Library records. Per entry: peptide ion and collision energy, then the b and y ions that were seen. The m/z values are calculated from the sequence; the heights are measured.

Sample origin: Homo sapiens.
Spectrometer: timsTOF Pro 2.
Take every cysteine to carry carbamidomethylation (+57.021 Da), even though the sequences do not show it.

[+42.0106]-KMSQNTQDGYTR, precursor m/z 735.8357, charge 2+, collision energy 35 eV
- 389.185 = 9839 [b3]
- 517.244 = 10000 [b4]
- 611.278 = 1936 [y5]
- 631.287 = 9517 [b5]
- 732.334 = 1774 [b6]
- 954.428 = 8550 [y8]
- 1082.486 = 1774 [y9]

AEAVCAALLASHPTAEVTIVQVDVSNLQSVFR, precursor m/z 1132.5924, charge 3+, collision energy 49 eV
- 508.288 = 1754 [y4]
- 602.260 = 10000 [b6]
- 632.338 = 3860 [y11++]
- 636.346 = 4211 [y5]
- 673.297 = 1930 [b7]
- 749.430 = 1930 [y6]
- 896.949 = 5791 [b18++]
- 899.466 = 8423 [b9]
- 950.505 = 1754 [y8]
- 1067.054 = 5791 [b21++]
- 1164.601 = 3684 [y10]
- 1263.669 = 2106 [y11]
- 1380.715 = 3684 [b27++]
- 1391.728 = 7720 [y12]
- 1490.796 = 2106 [y13]

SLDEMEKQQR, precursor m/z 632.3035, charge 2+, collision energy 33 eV
- 303.178 = 7461 [y2]
- 316.150 = 5000 [b3]
- 431.236 = 5239 [y3]
- 445.193 = 1666 [b4]
- 559.331 = 10000 [y4]
- 688.374 = 8335 [y5]
- 705.276 = 4365 [b6]
- 819.414 = 7461 [y6]
- 833.371 = 2620 [b7]
- 948.457 = 8887 [y7]
- 1063.484 = 5078 [y8]

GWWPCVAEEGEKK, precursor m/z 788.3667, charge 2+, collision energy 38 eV
- 244.108 = 10000 [b2]
- 275.208 = 3967 [y2]
- 430.187 = 8252 [b3]
- 461.272 = 3650 [y4]
- 527.240 = 1746 [b4]
- 687.271 = 1587 [b5]
- 719.357 = 10000 [y6]
- 786.339 = 4285 [b6]
- 790.394 = 3809 [y7]
- 889.463 = 8096 [y8]
- 1049.493 = 4285 [y9]
- 1146.546 = 9048 [y10]

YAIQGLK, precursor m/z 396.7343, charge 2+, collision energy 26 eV
- 260.197 = 3611 [y2]
- 317.218 = 7500 [y3]
- 445.277 = 10000 [y4]
- 558.361 = 7500 [y5]
- 629.398 = 6528 [y6]

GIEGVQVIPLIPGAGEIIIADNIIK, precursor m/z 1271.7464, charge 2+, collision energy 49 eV
- 357.177 = 1294 [b4]
- 456.245 = 4587 [b5]
- 487.324 = 1177 [y4]
- 584.304 = 7646 [b6]
- 602.351 = 1294 [y5]
- 683.372 = 10000 [b7]
- 786.472 = 5410 [y7]
- 796.456 = 6821 [b8]
- 1006.593 = 2588 [b10]
- 1119.677 = 6821 [b11]
- 1273.751 = 2705 [b13]
- 1326.763 = 1177 [y13]
- 1344.789 = 2825 [b14]
- 1423.816 = 4941 [y14]
- 1530.853 = 2705 [b16]

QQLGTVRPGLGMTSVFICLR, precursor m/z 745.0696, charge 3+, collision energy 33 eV
- 257.124 = 2430 [b2]
- 288.203 = 3926 [y2]
- 354.697 = 3364 [y5++]
- 370.208 = 6729 [b3]
- 404.231 = 2150 [y6++]
- 447.747 = 4580 [y7++]
- 448.234 = 6636 [y3]
- 469.264 = 7012 [b9++]
- 498.271 = 1028 [y8++]
- 525.806 = 6450 [b10++]
- 528.278 = 2150 [b5]
- 554.317 = 3271 [b11++]
- 561.318 = 5513 [y4]
- 563.791 = 4207 [y9++]
- 592.302 = 2524 [y10++]
- 708.386 = 7661 [y5]
- 725.881 = 1028 [y13++]
- 763.411 = 2056 [b15++]
- 803.931 = 3271 [y14++]
- 807.455 = 7197 [y6]
- 853.466 = 8877 [y15++]
- 894.487 = 4485 [y7]
- 903.990 = 934 [y16++]
- 932.500 = 10000 [y17++]
- 989.042 = 4207 [y18++]
- 995.534 = 3457 [y8]
- 1126.575 = 934 [y9]
- 1238.667 = 3083 [b12]
- 1296.680 = 2803 [y11]
- 1450.755 = 2056 [y13]

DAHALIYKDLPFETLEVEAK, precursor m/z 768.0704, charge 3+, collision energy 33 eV
- 324.130 = 5347 [b3]
- 347.193 = 5234 [y3]
- 395.167 = 8257 [b4]
- 446.261 = 2559 [y4]
- 508.251 = 9653 [b5]
- 514.264 = 9883 [b9++]
- 570.806 = 9067 [b10++]
- 575.304 = 1395 [y5]
- 581.803 = 10000 [y10++]
- 619.332 = 2908 [b11++]
- 621.336 = 2441 [b6]
- 638.345 = 5000 [y11++]
- 688.388 = 4070 [y6]
- 692.867 = 6396 [b12++]
- 757.388 = 2791 [b13++]
- 759.906 = 4768 [y13++]
- 784.399 = 1279 [b7]
- 789.435 = 6626 [y7]
- 807.912 = 3022 [b14++]
- 841.438 = 5698 [y14++]
- 897.980 = 1511 [y15++]
- 918.478 = 1279 [y8]
- 928.975 = 3257 [b16++]
- 954.522 = 4883 [y16++]
- 978.509 = 5464 [b17++]
- 990.040 = 8374 [y17++]
- 1027.521 = 2441 [b9]
- 1065.546 = 5815 [y9]
- 1140.605 = 1163 [b10]
- 1162.599 = 7793 [y10]
- 1275.683 = 2559 [y11]
- 1681.868 = 1279 [y14]

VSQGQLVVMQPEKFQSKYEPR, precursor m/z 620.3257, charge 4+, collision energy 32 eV
- 272.172 = 5000 [y2]
- 564.278 = 3044 [y4]
- 591.817 = 8911 [y9++]
- 613.330 = 9565 [b6]
- 692.373 = 5000 [y5]
- 704.865 = 10000 [y11++]
- 779.405 = 2391 [y6]
- 834.414 = 2174 [y13++]
- 907.463 = 2391 [y7]
- 933.483 = 2174 [y15++]
- 990.025 = 2391 [y16++]
- 1054.532 = 9131 [y8]
- 1082.565 = 5869 [y18++]
- 1182.627 = 5654 [y9]

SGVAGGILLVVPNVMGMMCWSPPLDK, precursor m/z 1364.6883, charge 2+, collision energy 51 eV
- 542.293 = 4412 [b7]
- 569.329 = 10000 [y5]
- 655.377 = 2844 [b8]
- 656.361 = 2646 [y6]
- 768.461 = 3137 [b9]
- 842.441 = 2157 [y7]
- 867.530 = 2646 [b10]
- 966.598 = 7061 [b11]
- 1133.512 = 2255 [y9]
- 1264.552 = 2354 [y10]
- 1276.762 = 2354 [b14]
- 1452.614 = 1078 [y12]

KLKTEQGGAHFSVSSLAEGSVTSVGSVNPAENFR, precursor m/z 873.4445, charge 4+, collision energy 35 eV
- 322.187 = 1538 [y2]
- 424.206 = 5898 [y7++]
- 436.230 = 4487 [y3]
- 473.741 = 8203 [y8++]
- 517.257 = 2563 [y9++]
- 545.767 = 1282 [y10++]
- 565.273 = 5640 [y4]
- 599.322 = 10000 [b11++]
- 733.363 = 1410 [y6]
- 847.406 = 2693 [y7]
- 875.424 = 4614 [y17++]
- 935.987 = 3333 [b18++]
- 1033.506 = 1538 [y9]
- 1057.547 = 2693 [b21++]
- 1090.528 = 4744 [y10]
- 1151.587 = 1410 [b23++]
- 1189.596 = 3206 [y11]
- 1273.148 = 2820 [b26++]
- 1322.682 = 2820 [b27++]
- 1377.676 = 6411 [y13]